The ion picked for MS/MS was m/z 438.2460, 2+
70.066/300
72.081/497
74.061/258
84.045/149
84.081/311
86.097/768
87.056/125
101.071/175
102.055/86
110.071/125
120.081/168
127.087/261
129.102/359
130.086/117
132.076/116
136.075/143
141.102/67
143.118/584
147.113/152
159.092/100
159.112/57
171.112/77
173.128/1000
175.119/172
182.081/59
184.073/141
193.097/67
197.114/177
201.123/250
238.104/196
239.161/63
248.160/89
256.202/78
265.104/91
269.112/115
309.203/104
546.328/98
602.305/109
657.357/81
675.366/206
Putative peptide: TVEGAGLTK (secure, 99%)
PTMs: none
Molecular formula: C37H66N10O14
Calculated mass: 874.4760 Da
Mass error: +1.7 ppm
Intensity explained: 63%
Cleavages seen: 4 of 8
Cleavage: one end was not made by the enzyme
Peaks accounted for: {"173.128": "a2", "86.097": "imm(L/I)", "143.118": "GL-CO internal", "72.081": "imm(V)", "129.102": "y1-H2O", "84.081": "imm(K-NH3)", "74.061": "a1", "201.123": "b2", "675.366": "y7", "147.113": "y1", "84.045": "imm(E-H2O)", "130.086": "y1-NH3", "546.328": "y6", "248.160": "y2", "102.055": "imm(E)", "657.357": "y7-H2O", "171.112": "GL internal"}

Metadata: Sample details: material: liver. Proteins were subjected to digestion with trypsin. For these spectra the fragmentation method was HCD.